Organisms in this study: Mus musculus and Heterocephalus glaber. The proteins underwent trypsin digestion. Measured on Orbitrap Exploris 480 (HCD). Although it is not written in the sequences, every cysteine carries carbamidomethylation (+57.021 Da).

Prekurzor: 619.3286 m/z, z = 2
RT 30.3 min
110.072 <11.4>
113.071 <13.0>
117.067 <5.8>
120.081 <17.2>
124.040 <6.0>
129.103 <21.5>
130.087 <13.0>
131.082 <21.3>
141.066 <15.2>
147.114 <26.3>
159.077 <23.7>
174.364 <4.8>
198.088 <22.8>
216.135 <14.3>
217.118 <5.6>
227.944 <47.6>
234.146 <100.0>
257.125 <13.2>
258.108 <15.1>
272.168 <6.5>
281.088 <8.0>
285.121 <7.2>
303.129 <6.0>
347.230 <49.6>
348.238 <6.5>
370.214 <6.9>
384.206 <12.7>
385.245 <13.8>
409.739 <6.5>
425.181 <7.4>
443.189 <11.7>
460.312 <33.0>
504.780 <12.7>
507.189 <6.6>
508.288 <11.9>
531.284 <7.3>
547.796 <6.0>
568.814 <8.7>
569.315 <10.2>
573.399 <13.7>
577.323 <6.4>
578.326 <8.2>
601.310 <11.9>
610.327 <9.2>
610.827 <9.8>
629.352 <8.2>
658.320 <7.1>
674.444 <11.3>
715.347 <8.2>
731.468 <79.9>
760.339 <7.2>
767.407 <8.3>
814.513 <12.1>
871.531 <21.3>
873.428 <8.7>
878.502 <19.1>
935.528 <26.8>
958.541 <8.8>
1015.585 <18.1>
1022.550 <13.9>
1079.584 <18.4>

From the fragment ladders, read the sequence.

The neutral mass is 1236.643 Da for the 2+ precursor at m/z 619.3286.

In the y series, reading runs from the C-terminus and begins at water plus a proton (19.018):
y1 147.114: +128.096 = K
y2 234.146: +87.032 = S
y3 347.230: +113.084 = L/I
y4 460.312: +113.082 = L/I
y5 573.399: +113.087 = L/I
y6 674.444: +101.045 = T
y7 731.468: +57.024 = G
y8 878.502: +147.034 = M(+15.99)
y9 935.528: +57.026 = G
y10 1022.550: +87.022 = S
y11 1079.584: +57.034 = G
Between the last y ion and the whole peptide (MH+): 158.07 = maybe A + S, or G + T; order not shown

In the b series, reading runs from the N-terminus and begins at a proton (1.007):
b2 159.077: +158.070 = maybe A + S, or G + T; order not shown
b4 303.129: +144.052 = maybe G + S; order not shown
b6 507.189: +204.060 = maybe G + M(+15.99); order not shown

The steps fix <158.070>GSGM[Oxidation]GTLLLSK, where a mass stands for residues that they leave open. L = Leu or Ile.

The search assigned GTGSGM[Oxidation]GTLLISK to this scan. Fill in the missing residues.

158.070: GT, 158.069 by calculation
Its calculated mass is 1236.638 Da, and the precursor gives 1236.643.

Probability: 0.99
Annotated peaks: 129.10 -> y1-18 | 130.09 -> y1-17 | 131.08 -> a2 | 141.07 -> b2-18 | 147.11 -> y1 | 159.08 -> b2 | 198.09 -> b3-18 | 216.14 -> y2-18 | 217.12 -> y2-17 | 234.15 -> y2 | 285.12 -> b4-18 | 303.13 -> b4 | 347.23 -> y3 | 385.25 -> internal-GTLL | 443.19 -> b6-64 | 460.31 -> y4 | 507.19 -> b6 | 531.28 -> y11-18^2+ | 573.40 -> y5 | 610.33 -> parent-18^2+ | 610.83 -> parent-18^2+ iso1 | 674.44 -> y6 | 731.47 -> y7 | 760.34 -> b9-18 | 871.53 -> y9-64 | 873.43 -> b10-18 | 878.50 -> y8 | 935.53 -> y9 | 1015.59 -> y11-64 | 1022.55 -> y10 | 1079.58 -> y11